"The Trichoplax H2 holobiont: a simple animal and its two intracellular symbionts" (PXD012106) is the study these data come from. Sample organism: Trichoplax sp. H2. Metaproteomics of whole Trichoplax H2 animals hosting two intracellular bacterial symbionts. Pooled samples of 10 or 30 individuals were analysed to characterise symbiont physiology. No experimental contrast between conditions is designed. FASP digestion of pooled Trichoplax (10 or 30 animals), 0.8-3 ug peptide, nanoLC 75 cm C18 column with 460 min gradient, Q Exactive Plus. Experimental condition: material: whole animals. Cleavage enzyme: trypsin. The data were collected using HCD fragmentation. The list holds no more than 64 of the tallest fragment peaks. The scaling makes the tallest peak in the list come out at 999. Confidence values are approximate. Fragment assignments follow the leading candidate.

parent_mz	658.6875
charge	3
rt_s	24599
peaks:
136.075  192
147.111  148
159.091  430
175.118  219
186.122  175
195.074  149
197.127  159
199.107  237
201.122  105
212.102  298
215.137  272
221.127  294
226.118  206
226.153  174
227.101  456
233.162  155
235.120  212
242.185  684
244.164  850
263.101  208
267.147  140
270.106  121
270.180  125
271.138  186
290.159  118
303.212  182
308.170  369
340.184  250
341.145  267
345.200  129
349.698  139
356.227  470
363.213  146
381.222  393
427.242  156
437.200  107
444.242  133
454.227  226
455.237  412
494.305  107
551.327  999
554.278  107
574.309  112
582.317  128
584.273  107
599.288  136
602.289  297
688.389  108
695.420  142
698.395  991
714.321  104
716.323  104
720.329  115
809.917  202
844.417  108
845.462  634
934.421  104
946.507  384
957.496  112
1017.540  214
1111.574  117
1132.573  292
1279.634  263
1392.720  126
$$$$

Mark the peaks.
y1 +K 147.11 | y2 +P 244.16 | y3 +H 381.22 | y4 +I 494.31 | y5 +G 551.33 | y6 +F 698.40 | y6++ 349.70 | y7 +F 845.46 | y8 +T 946.51 | y9 +A 1017.54 | y10 +D 1132.57 | y11 +F 1279.63 | y12 +L 1392.72 | y14++ +PE 809.92 | b2 +LK 242.19 | b3 +N 356.23 | b5 +PE 582.32 | b8 +LFD 957.50 | y2-H2O 226.15 | y3-H2O 363.21 | b10-H2O 1111.57 | internal PE-CO 199.11 | internal NP 212.10 | internal PE 227.10 | internal HP 235.12 | internal FD 263.10 | internal GIH 308.17 | internal PEL 340.18 | internal NPE 341.15 | internal NPEL 454.23 | internal FGIH 455.24

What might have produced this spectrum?
LKNPELFDATFFGIHPK
Estimated confidence: near certain, 99%

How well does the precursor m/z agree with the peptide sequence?
The error is -0.2 ppm relative to the theoretical m/z of 658.6876.